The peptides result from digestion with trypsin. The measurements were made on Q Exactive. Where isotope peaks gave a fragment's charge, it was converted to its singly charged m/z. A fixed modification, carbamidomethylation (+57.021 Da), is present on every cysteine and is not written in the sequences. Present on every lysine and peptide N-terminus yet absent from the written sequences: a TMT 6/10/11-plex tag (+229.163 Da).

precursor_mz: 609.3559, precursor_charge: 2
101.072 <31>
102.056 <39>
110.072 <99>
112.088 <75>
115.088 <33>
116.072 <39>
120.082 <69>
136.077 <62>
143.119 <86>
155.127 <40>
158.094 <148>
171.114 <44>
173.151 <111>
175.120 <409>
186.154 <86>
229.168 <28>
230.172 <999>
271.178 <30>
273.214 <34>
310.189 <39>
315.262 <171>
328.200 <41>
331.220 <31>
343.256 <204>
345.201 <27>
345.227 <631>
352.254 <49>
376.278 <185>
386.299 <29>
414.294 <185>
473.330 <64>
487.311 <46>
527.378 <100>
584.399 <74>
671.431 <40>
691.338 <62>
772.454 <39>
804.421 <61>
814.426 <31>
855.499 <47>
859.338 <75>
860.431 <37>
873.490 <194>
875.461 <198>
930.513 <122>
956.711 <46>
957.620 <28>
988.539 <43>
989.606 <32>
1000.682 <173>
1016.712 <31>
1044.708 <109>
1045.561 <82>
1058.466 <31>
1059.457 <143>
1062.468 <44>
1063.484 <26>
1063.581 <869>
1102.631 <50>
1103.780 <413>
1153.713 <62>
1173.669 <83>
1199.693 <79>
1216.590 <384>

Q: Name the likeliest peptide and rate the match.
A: IALGSSDGLR (99%)

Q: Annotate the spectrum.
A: 230.172 [whole tag], 345.227 [y3], 175.120 [y1], 343.256 [b1], 875.461 [y9], 873.490 [b7], 414.294 [b2], 315.262 [a1], 158.094 [y1-NH3], 930.513 [b8], 527.378 [b3], 112.088 [imm. R-NH3], 584.399 [b4], 691.338 [y7], 804.421 [y8], 328.200 [y3-NH3], 671.431 [b5], 271.178 [y2-NH3], 386.299 [a2]

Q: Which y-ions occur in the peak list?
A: y1, y3, y7, y8 and y9.

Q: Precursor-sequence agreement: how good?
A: Expected m/z 609.3562; deviation -0.5 ppm.

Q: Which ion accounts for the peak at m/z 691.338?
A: At m/z 691.338 the ion is y7, which denotes the last 7 residues (GSSDGLR), charge 1+.

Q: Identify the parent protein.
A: ATP synthase subunit beta (atpD, Q0K5M7), residues 61 to 70.